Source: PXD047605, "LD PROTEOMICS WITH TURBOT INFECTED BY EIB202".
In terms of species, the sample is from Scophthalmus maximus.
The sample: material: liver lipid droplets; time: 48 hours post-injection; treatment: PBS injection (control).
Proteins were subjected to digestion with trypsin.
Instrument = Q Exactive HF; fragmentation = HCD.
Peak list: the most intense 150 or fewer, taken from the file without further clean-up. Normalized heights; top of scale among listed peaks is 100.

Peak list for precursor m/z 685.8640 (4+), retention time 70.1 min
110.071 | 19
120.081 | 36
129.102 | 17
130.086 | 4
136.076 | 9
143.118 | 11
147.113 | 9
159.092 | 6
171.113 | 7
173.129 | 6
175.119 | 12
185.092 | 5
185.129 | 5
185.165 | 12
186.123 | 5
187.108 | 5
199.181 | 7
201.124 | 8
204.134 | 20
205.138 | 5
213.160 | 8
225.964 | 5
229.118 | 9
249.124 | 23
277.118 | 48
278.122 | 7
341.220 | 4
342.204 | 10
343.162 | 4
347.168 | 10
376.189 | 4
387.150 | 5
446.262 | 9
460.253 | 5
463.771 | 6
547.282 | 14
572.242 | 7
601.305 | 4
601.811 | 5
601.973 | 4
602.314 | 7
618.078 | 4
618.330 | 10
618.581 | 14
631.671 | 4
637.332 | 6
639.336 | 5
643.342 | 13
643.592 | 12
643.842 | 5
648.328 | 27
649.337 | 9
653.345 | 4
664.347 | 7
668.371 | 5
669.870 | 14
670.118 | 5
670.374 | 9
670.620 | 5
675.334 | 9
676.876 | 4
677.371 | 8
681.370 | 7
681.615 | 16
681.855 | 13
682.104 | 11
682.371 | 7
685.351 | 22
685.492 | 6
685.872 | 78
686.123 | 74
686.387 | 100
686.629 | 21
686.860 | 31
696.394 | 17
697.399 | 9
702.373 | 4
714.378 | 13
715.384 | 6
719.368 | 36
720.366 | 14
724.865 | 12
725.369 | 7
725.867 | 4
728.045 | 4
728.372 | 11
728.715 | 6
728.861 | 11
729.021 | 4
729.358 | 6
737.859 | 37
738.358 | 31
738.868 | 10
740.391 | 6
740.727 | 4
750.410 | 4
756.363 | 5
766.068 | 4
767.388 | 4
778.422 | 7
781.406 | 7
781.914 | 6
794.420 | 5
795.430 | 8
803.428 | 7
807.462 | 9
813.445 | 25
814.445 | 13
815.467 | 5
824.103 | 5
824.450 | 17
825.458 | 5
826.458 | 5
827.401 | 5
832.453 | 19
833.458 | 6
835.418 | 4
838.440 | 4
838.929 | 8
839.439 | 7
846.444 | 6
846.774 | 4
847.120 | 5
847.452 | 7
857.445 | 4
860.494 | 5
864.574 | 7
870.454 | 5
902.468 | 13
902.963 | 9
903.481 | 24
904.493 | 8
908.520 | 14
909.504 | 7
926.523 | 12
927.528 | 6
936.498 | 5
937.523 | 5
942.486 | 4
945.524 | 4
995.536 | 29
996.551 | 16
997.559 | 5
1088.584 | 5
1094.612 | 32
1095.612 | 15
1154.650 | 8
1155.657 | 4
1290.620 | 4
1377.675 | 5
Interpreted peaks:
mz,ion
147.113,y1 +K
204.134,y2 +G
446.262,y4 +LE
696.394,y6 +HI
824.450,y7 +Q
602.314,y15^3
664.347,y17^3 +VS
740.391,y19^3 +DI
618.078,y21^4 +HL
857.445,y22^3 +T
643.342,y22^4
171.113,b2 +GL
637.332,b6
750.410,b7 +I
936.498,b9 +VS
601.811,b11^2 +HE
675.334,b12^2 +M(+15.99)
724.865,b13^2 +V
781.406,b14^2 +L
838.440,b15^2 +N
902.468,b16^2 +Q
601.973,b16^3
728.045,b19^3 +IQH
803.428,b21^3 +IL
846.444,b22^3 +E
129.102,y1-18
130.086,y1-17
186.123,y2-18
187.108,y2-17
143.118,a2
908.520,a9
669.870,precursor-64^4
681.370,precursor-18^4
681.615,precursor-17^4
685.872,precursor^4
342.204,int(LDI)
110.071,H immonium
205.138,y2 13C
618.330,y21^4 13C
618.581,y21^4 13C2
643.592,y22^4 13C
643.842,y22^4 13C2
670.118,precursor-64^4 13C
670.374,precursor-64^4 13C2
670.620,precursor-64^4 13C3
686.123,precursor^4 13C
697.399,y6 13C
725.369,b13^2 13C
725.867,b13^2 13C2
740.727,y19^3 13C
781.914,b14^2 13C
825.458,y7 13C
826.458,y7 13C2
846.774,b22^3 13C
902.963,b16^2 13C
Top hit: GLTHLDIVSHEM(+15.99)VLNQIQHILEGK (0.99)
Monoisotopic mass: 2739.4378 Da | Share of listed intensity explained: 35% | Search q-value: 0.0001 | Order not shown by the fragments: G1-L2, H4-L5, V8-S9, H10-E11
Apparently also in the isolation window: FEVSTDSVVLFK, 2+, precursor 685.86. Ions: b2 277.118, b3 376.189, y7 807.462, y9 995.536, y10 1094.612